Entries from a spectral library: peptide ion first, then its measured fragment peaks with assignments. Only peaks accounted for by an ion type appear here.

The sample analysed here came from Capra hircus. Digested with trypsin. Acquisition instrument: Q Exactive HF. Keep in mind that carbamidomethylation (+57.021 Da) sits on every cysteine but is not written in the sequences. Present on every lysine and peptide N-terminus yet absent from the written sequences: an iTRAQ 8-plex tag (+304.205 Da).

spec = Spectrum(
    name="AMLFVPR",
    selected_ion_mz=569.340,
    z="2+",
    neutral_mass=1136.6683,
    ions=[(104.053, 6, "imm. M"), (112.088, 15, "imm. R-NH3"), (158.093, 15, "y1-NH3"), (175.119, 54, "y1"), (255.145, 100, "y2-NH3"), (272.172, 74, "y2"), (348.251, 9, "a1"), (354.213, 12, "y3-NH3"), (371.240, 19, "y3"), (376.246, 66, "b1"), (392.201, 12, "MLF internal"), (479.292, 13, "a2"), (507.287, 61, "b2"), (518.310, 24, "y4"), (592.375, 11, "a3"), (620.370, 61, "b3"), (631.397, 21, "y5"), (739.446, 11, "a4"), (762.436, 35, "y6"), (767.436, 34, "b4")]
)
Chance of being right: 0.99

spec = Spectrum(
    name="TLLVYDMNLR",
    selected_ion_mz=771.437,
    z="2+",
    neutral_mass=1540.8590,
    ions=[(104.053, 9, "imm. M"), (112.087, 8, "imm. R-NH3"), (136.076, 25, "imm. Y"), (158.093, 7, "y1-NH3"), (175.119, 72, "y1"), (246.092, 8, "MN internal"), (271.178, 13, "y2-NH3"), (288.204, 9, "y2"), (305.212, 10, "cleaved tag"), (359.175, 11, "MNL internal"), (385.220, 14, "y3-NH3"), (406.258, 27, "b1"), (489.309, 8, "LLVY internal"), (491.344, 7, "a2"), (501.329, 16, "b2-H2O"), (519.337, 28, "b2"), (533.286, 100, "y4"), (632.424, 31, "b3"), (648.313, 12, "y5"), (731.491, 14, "b4"), (762.429, 9, "precursor-H2O 2+"), (811.369, 32, "y6"), (910.454, 32, "y7"), (1009.596, 8, "b6"), (1023.534, 30, "y8"), (1136.620, 27, "y9"), (1237.664, 88, "b8-NH3")]
)
Chance of being right: 0.99